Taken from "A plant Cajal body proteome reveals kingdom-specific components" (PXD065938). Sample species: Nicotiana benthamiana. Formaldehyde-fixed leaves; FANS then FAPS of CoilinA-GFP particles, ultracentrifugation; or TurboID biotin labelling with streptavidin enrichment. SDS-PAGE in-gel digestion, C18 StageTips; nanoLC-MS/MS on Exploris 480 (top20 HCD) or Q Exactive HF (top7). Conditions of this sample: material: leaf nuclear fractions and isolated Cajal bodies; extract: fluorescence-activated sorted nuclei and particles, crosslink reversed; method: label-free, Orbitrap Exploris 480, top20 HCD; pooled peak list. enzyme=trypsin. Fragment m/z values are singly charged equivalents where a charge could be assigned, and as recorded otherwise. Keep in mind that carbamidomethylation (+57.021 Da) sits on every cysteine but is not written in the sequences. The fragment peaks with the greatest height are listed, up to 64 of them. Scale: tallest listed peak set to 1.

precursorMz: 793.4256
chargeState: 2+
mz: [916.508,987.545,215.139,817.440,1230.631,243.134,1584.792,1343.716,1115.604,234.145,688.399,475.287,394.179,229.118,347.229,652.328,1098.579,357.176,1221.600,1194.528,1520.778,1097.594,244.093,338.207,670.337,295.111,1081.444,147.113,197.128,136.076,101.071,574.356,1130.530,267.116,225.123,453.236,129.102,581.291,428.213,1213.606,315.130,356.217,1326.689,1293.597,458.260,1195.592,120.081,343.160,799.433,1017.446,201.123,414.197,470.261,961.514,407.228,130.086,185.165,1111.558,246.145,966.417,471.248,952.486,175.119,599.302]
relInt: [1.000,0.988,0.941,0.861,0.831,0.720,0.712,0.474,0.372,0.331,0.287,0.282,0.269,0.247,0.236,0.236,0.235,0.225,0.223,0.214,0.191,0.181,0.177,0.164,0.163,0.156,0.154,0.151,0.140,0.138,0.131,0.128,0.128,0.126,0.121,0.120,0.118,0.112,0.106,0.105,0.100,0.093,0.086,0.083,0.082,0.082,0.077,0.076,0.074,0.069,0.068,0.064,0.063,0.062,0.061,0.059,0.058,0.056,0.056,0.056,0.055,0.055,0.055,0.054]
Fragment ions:
m/z 101.071: immonium Q
m/z 129.102: y(1)-H2O
m/z 130.086: y(1)-NH3
m/z 147.113: y(1)
m/z 201.123: internal LS
m/z 215.139: a(2)
m/z 225.123: b(2)-H2O
m/z 229.118: internal LD
m/z 234.145: y(2)
m/z 243.134: b(2)
m/z 244.093: internal DQ
m/z 315.130: internal DQA
m/z 338.207: b(3)-H2O
m/z 343.160: internal VEN
m/z 347.229: y(3)
m/z 356.217: b(3)
m/z 357.176: internal LDQ
m/z 414.197: internal DQAV
m/z 428.213: internal LDQA
m/z 453.236: b(4)-H2O
m/z 458.260: y(4)-NH3
m/z 470.261: internal ILDQ
m/z 471.248: b(4)
m/z 475.287: y(4)
m/z 574.356: y(5)
m/z 581.291: b(5)-H2O
m/z 599.302: b(5)
m/z 652.328: b(6)-H2O
m/z 670.337: b(6)
m/z 688.399: y(6)
m/z 799.433: y(7)-H2O
m/z 817.440: y(7)
m/z 916.508: y(8)
m/z 987.545: y(9)
m/z 1097.594: y(10)-H2O
m/z 1098.579: y(10)-NH3
m/z 1111.558: b(10)
m/z 1115.604: y(10)
m/z 1213.606: y(11)-NH3
m/z 1221.600: b(11)-H2O
m/z 1230.631: y(11)
m/z 1326.689: y(12)-NH3
m/z 1343.716: y(12)
Likeliest peptide: EILDQAVENVQLSK
Confidence in the match: 0.99
Could also be: none found
PTMs: none
Formula: C68H116N18O25
Precursor error: +0.5 ppm
Cleavages seen: 12 of 13
Stretches of unproven order: E1-I2